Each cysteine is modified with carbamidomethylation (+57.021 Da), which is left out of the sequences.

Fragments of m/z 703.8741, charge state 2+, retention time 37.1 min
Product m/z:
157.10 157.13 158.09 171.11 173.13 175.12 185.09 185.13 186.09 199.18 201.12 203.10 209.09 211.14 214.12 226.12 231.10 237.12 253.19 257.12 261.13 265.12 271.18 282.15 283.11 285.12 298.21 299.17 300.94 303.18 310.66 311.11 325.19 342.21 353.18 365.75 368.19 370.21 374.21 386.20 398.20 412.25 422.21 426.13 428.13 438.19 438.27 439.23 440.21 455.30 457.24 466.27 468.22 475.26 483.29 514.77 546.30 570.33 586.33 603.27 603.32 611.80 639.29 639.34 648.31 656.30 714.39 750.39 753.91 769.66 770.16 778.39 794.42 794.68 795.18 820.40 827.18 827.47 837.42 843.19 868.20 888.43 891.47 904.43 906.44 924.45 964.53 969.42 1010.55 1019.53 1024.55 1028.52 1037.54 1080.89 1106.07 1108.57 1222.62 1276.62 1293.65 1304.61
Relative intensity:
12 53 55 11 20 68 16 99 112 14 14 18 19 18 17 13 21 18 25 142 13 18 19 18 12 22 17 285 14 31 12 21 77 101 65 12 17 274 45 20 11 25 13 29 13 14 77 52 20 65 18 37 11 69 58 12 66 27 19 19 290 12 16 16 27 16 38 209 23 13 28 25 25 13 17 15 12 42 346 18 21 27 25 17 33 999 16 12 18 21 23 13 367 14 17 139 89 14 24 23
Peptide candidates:
#1 IANALSSFGATAQR - 99%
Molecular formula: C60H99N19O20 | Mass error: +1.6 ppm | Intensity explained: 77% | Bonds covered: 13 of 13 | Precursor neutral mass: 1405.734 Da | Order not shown by the fragments: none
Ions assigned: [(157.13, "a2"), (158.09, "y1-NH3"), (173.13, "int. LS-CO"), (175.12, "y1"), (185.13, "b2"), (186.09, "int. AN"), (201.12, "int. LS"), (257.12, "int. ANA"), (271.18, "a3"), (282.15, "b3-NH3"), (299.17, "b3"), (303.18, "y2"), (342.21, "a4"), (353.18, "b4-NH3"), (370.21, "b4"), (374.21, "y3"), (386.20, "int. NALS"), (455.30, "a5"), (466.27, "b5-NH3"), (475.26, "y4"), (483.29, "b5"), (546.30, "y5"), (570.33, "b6"), (603.32, "y6"), (639.34, "b7-H2O"), (750.39, "y7"), (820.40, "y8-NH3"), (837.42, "y8"), (906.44, "y9-H2O"), (924.45, "y9"), (1019.53, "y10-H2O"), (1037.54, "y10"), (1108.57, "y11"), (1222.62, "y12"), (1276.62, "y13-NH3"), (1293.65, "y13")]

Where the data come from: Proteome-wide survey of lysine lactylation in the necrotrophic plant pathogen Botrytis cinerea. Mycelial proteins from a pooled set of cultures were digested, lactylated peptides were enriched with a pan anti-lactyllysine antibody and identified by LC-MS/MS; there is no comparison between conditions. Recorded for this sample: organism: Botrytis cinerea; strain: B05.10; material: mycelium; genotype: wild type; medium: YEPD; extract: anti-lactyllysine enriched tryptic peptides. Proteins were subjected to digestion with trypsin. How were the spectra acquired? On Q Exactive HF, using HCD.